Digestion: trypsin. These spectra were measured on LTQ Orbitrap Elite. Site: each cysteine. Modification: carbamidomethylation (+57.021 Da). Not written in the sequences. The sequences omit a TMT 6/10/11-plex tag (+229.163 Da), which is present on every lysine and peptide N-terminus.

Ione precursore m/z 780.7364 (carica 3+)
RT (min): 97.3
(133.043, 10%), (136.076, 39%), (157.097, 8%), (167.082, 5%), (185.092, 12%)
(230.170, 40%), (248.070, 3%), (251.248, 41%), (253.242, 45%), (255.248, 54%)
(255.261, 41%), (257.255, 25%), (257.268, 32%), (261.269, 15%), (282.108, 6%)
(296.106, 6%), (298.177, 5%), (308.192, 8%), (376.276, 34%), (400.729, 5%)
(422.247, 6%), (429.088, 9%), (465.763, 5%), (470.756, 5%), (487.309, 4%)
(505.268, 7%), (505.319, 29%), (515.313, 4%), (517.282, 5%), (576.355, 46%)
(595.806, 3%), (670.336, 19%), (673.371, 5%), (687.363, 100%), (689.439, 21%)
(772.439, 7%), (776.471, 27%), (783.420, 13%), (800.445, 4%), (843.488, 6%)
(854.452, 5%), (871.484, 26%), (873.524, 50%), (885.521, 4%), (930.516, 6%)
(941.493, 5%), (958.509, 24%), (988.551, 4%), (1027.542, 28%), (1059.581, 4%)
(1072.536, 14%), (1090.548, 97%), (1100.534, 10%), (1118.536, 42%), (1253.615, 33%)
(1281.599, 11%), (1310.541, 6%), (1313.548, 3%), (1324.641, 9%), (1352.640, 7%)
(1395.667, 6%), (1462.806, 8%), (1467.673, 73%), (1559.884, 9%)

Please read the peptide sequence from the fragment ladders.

Precursor m/z = 780.7364, charge = 3+, neutral mass = 2339.187 Da.

Here is the y series, read from the C-terminus and starting from water plus a proton (19.018):
y1 376.276: +357.258 = K(+229.16)
y2 505.319: +129.043 = E
y3 576.355: +71.036 = A
y4 689.439: +113.084 = L/I
y5 776.471: +87.032 = S
y6 873.524: +97.053 = P
y7 988.551: +115.027 = D
y8 1059.581: +71.030 = A
Gap between the last y ion and the whole peptide (MH+): 1280.61 = an unread stretch

b series, N-terminal end first, starting from the mass of a proton (1.007):
b2 515.313: +514.306 = a mass that would fit E + R, or V + W, after taking off the terminal +229.16
b4 687.363: +172.050 = a mass that would fit D + G
b5 800.445: +113.082 = L/I
b6 871.484: +71.039 = A
b7 958.509: +87.025 = S
b8 1118.536: +160.027 = C(+57.02)
b9 1281.599: +163.063 = Y
b10 1352.640: +71.041 = A
b11 1467.673: +115.033 = D

Reading, N- to C-terminus: {514.306}{172.050}LASCYADPSLAEK (unresolved stretches are given as masses). L stands for leucine or isoleucine, which have the same mass.

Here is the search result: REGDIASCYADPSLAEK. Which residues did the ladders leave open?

(+229.16)-RE accounts for the 514.306 gap (calc. 514.307).
GD accounts for the 172.050 gap (calc. 172.048).
The whole peptide comes to 2339.183 Da, against 2339.187 measured.

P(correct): 99%
Peak identities: immonium C(cam) = 133.043 | immonium Y = 136.076 | internal PS-CO = 157.097 | internal PS-H2O = 167.082 | internal PS = 185.092 | intact tag = 230.170 | internal SC = 248.070 | internal PSL = 298.177 | y1+ = 376.276 | b5++ = 400.729 | b7-H2O++ = 470.756 | y2-H2O+ = 487.309 | y2+ = 505.319 | b2+ = 515.313 | y3+ = 576.355 | b4-NH3+ = 670.336 | b4+ = 687.363 | y4+ = 689.439 | y5+ = 776.471 | b5-NH3+ = 783.420 | b5+ = 800.445 | a6+ = 843.488 | b6-NH3+ = 854.452 | b6+ = 871.484 | y6+ = 873.524 | a7+ = 930.516 | b7-NH3+ = 941.493 | b7+ = 958.509 | y7+ = 988.551 | y8+ = 1059.581 | a8+ = 1090.548 | b8-H2O+ = 1100.534 | b8+ = 1118.536 | a9+ = 1253.615 | b9+ = 1281.599 | b10+ = 1352.640 | b11+ = 1467.673